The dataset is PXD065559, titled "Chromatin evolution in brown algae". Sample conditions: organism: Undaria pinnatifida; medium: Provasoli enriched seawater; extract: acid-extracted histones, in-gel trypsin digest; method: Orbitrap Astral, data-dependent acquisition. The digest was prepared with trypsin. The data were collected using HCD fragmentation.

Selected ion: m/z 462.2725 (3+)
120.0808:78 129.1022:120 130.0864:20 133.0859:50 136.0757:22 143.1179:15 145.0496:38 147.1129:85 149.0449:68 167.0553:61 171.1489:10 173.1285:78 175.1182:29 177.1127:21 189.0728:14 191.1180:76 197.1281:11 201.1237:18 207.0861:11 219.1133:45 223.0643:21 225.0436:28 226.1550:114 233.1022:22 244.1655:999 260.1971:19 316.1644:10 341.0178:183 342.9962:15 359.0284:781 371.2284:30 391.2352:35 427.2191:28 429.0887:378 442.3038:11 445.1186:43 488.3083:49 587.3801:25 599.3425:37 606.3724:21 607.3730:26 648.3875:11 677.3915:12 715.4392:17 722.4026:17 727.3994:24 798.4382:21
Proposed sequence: KVLEEAGAVVT(fo)LK [40%]
Observed mass: 1383.796 Da
Fragment ions: [(129.1022, "y1-18"), (147.1129, "y1"), (488.3083, "y4"), (599.3425, "b5"), (371.2284, "y3-18"), (587.3801, "y5"), (727.3994, "b7"), (798.4382, "b8"), (130.0864, "y1-17"), (260.1971, "y2"), (715.4392, "y7")]